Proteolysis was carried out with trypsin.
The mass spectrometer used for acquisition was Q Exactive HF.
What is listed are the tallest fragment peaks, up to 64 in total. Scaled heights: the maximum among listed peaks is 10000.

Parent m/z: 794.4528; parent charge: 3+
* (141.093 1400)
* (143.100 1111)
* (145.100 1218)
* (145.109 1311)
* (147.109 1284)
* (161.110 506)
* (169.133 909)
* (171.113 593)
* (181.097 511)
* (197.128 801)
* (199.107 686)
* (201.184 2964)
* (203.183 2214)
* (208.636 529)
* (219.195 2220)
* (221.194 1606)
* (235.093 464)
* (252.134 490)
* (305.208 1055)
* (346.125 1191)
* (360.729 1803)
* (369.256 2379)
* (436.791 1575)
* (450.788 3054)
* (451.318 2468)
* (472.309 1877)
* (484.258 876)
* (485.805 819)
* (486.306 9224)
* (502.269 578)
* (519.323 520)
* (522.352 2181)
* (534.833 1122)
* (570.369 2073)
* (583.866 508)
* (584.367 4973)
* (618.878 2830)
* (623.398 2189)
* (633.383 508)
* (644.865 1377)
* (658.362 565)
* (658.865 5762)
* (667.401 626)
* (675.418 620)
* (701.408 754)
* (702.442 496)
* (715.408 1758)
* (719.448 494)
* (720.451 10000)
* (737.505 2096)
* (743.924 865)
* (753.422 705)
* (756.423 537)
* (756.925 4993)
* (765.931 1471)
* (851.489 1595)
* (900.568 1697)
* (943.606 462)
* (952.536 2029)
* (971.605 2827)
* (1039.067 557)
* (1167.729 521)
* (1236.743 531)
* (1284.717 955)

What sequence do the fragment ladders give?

Precursor (3+) at m/z 794.4528: neutral mass 2380.337 Da.

y series, C-terminal residue first, counted from water plus a proton (19.018):
y1 451.318: +432.300 = K(+304.21)
y2 522.352: +71.034 = A
y3 623.398: +101.046 = T
y4 720.451: +97.053 = P
y5 851.489: +131.038 = M
y6 952.536: +101.047 = T
Remainder from the last y ion to MH+: 1428.81 = residues not identified by this step

For the b series, read from the N-terminus and start from a proton (1.007):
b1 737.505: +736.498 = K(+304.21) with the terminal +304.21
b2 900.568: +163.063 = Y
b3 971.605: +71.037 = A
b5 1167.729: +196.124 = a mass that would fit P + V

The complement of y 952.536 lies 262.09 from b 1167.729: a mass that would fit C(+45.99) + L/I, or D + F, or M + M

Partial sequence: (+304.21)-K(+304.21)YA<196.124><262.09>TMPTAK(+304.21).

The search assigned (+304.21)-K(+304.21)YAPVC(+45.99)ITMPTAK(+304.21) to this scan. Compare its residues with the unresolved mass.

Gap 196.124 -> PV (196.121)
Gap 262.09 -> C(+45.99)I (262.081)
Peptide mass: 2380.345 Da (calculated).

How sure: secure
Labelled peaks: [(451.318, "y1 +K(+304.21)"), (522.352, "y2 +A"), (623.398, "y3 +T"), (720.451, "y4 +P"), (360.729, "y4++"), (851.489, "y5 +M"), (952.536, "y6 +T"), (737.505, "b1 +(+304.21)-K(+304.21)"), (369.256, "b1++"), (900.568, "b2 +Y"), (450.788, "b2++"), (971.605, "b3 +A"), (486.306, "b3++"), (534.833, "b4++ +P"), (1167.729, "b5 +V"), (584.367, "b5++"), (658.865, "b6++ +C(+45.99)"), (715.408, "b7++ +I"), (765.931, "b8++ +T"), (702.442, "y4-H2O"), (756.925, "b8-H2O++"), (943.606, "a3"), (169.133, "int. PV-CO"), (171.113, "int. PT-CO"), (181.097, "int. PT-H2O"), (197.128, "int. PV"), (199.107, "int. PT"), (346.125, "int. PVC(+45.99)"), (305.208, "intact tag")]